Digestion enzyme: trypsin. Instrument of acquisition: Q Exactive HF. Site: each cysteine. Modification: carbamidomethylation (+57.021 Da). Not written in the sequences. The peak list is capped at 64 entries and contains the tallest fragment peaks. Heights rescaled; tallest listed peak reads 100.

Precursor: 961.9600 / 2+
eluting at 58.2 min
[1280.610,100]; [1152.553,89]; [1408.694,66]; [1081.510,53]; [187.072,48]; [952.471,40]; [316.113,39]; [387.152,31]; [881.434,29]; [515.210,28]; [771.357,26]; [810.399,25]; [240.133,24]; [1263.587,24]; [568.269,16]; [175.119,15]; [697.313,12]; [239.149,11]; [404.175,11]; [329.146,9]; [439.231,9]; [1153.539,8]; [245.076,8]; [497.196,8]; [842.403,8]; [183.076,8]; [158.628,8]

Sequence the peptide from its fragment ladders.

Charge 2+ and m/z 961.9600 put the neutral mass of the precursor at 1921.905 Da.

y series, reading in from the C-terminus, initial value water plus a proton (19.018):
y1 175.119: +156.101 = R
y3 439.231: +264.112 = a gap (could be T + Y, in either order)
y4 568.269: +129.038 = E
y5 697.313: +129.044 = E
y6 810.399: +113.086 = L/I
y7 881.434: +71.035 = A
y8 952.471: +71.037 = A
y9 1081.510: +129.039 = E
y10 1152.553: +71.043 = A
y11 1280.610: +128.057 = Q
y12 1408.694: +128.084 = K
Gap between the last y ion and the whole peptide (MH+): 514.22 = residues left unassigned

b-ion series, N-terminus onward, starting at 1.007 (a proton):
b(n) 187.072: +186.065 = a gap (could be W, or A + D, or E + G, in either order)
b(n) 316.113: +129.041 = E
b(n) 387.152: +71.039 = A
b(n) 515.210: +128.058 = Q
b(n) 771.357: +256.147 = a gap (could be K + Q, in either order)
b(n) 842.403: +71.046 = A

These steps get as far as <gap 186.065>EAQKQAEAALEE<gap 264.112>R, leaving the gaps open. Any L could be I.

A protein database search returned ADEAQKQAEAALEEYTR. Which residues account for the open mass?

AD accounts for the 186.065 gap (calc. 186.064).
YT accounts for the 264.112 gap (calc. 264.111).
Whole peptide: calculated 1921.902 Da, measured 1921.905.

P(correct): 99%
Peak labels: 175.119 y1, 187.072 b2, 245.076 internal-DE, 316.113 b3, 329.146 internal-EAQ, 387.152 b4, 439.231 y3, 497.196 b5-H2O, 515.210 b5, 568.269 y4, 697.313 y5, 771.357 b7, 810.399 y6, 842.403 b8, 881.434 y7, 952.471 y8, 1081.510 y9, 1152.553 y10, 1263.587 y11-NH3, 1280.610 y11, 1408.694 y12